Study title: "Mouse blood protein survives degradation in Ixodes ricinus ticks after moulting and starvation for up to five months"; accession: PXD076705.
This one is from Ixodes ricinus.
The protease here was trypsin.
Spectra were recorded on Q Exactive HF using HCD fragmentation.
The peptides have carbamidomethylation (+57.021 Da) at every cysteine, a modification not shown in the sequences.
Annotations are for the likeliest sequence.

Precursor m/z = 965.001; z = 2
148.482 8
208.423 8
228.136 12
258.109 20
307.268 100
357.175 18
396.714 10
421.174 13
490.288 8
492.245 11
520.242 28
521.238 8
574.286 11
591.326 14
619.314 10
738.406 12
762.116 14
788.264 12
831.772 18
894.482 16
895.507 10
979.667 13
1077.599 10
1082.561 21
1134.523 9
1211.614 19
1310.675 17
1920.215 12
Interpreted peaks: 228.14 [b3+]; 258.11 [internal GAE]; 357.18 [b4+]; 421.17 [internal GAEY]; 490.29 [y4+]; 492.25 [a5+]; 520.24 [b5+]; 591.33 [y5+]; 619.31 [b6+]; 738.41 [y6+]; 894.48 [y8+]; 1082.56 [y10+]; 1211.61 [y11+]; 1310.68 [y12+]
Call: VGAEYVVESTGVFTTLEK
Reliability: 0.99
Formula: C87H137N19O30
Intensity explained: 47%
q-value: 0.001